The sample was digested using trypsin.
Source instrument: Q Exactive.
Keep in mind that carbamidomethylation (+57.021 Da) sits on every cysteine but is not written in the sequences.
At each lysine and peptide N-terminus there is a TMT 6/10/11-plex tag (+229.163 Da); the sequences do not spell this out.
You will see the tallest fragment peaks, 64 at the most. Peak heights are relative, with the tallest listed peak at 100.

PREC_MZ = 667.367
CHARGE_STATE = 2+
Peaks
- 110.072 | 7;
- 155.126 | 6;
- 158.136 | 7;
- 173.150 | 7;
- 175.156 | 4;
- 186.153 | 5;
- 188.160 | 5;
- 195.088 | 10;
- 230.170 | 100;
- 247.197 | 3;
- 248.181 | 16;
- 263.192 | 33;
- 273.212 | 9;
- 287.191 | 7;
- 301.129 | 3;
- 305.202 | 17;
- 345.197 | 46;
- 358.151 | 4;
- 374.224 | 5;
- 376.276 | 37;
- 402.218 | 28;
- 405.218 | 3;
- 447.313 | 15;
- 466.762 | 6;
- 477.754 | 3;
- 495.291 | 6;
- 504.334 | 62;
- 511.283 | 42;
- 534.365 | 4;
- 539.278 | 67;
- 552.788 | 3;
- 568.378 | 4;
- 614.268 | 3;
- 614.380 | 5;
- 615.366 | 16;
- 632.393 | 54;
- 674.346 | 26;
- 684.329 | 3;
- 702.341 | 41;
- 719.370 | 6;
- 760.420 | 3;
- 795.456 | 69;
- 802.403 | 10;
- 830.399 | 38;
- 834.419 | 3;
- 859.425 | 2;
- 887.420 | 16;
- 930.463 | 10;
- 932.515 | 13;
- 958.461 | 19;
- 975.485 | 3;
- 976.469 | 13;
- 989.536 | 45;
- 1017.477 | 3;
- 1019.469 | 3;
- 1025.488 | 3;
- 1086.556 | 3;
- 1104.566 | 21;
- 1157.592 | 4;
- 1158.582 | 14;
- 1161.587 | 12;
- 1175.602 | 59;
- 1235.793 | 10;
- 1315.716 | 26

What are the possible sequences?
DGHYQGAK, probability 0.99

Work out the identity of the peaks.
| m/z | ion |
|---|---|
| 110.072 | H immonium |
| 195.088 | GH internal |
| 230.170 | intact tag |
| 301.129 | HY internal |
| 345.197 | b1 |
| 358.151 | GHY internal |
| 374.224 | a2 |
| 376.276 | y1 |
| 402.218 | b2 |
| 447.313 | y2 |
| 466.762 | y6^2+ |
| 504.334 | y3 |
| 511.283 | a3 |
| 539.278 | b3 |
| 614.380 | y4-H2O |
| 615.366 | y4-NH3 |
| 632.393 | y4 |
| 674.346 | a4 |
| 684.329 | b4-H2O |
| 702.341 | b4 |
| 795.456 | y5 |
| 802.403 | a5 |
| 830.399 | b5 |
| 859.425 | a6 |
| 887.420 | b6 |
| 930.463 | a7 |
| 932.515 | y6 |
| 958.461 | b7 |
| 989.536 | y7 |

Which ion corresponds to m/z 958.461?
m/z 958.461 represents b7, namely the first 7 residues (DGHYQGA), charge 1+.